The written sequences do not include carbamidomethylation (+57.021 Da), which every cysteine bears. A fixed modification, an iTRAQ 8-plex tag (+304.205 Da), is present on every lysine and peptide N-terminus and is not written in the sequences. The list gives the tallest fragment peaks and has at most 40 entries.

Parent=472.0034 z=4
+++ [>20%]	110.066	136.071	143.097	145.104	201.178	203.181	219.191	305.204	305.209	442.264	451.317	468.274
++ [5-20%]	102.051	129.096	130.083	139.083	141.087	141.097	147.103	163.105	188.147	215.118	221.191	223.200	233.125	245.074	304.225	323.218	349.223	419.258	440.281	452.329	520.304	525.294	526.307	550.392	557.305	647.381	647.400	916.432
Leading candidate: YGM(+15.99)DEYLEIK
Confidence: 90%
Modified residues: oxidation on M3
Molecular formula: C71[13C]14H133N17[15N]2O26S
Theoretical neutral mass: 1883.9800 Da
Error: +2.4 ppm
Matched intensity: 17%
Bond coverage: 3 of 9
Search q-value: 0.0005
Protein match: Succinate-semialdehyde dehydrogenase (Ahy_A07g035935, A0A445CEU3)
Protein positions: 520-529
Labelled peaks:
- 440.28: a1
- 451.32: y1
- 468.27: b1
- 525.29: b2

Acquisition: The sample was taken from Arachis hypogaea. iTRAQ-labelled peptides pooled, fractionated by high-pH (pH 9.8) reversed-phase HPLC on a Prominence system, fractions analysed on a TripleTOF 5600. Sample conditions: run type: fraction series; material: shell; extract: high-pH reversed-phase peptide fraction; itraq channels: mixed treatment conditions. The digesting enzyme was trypsin. Data acquired on TripleTOF 5600.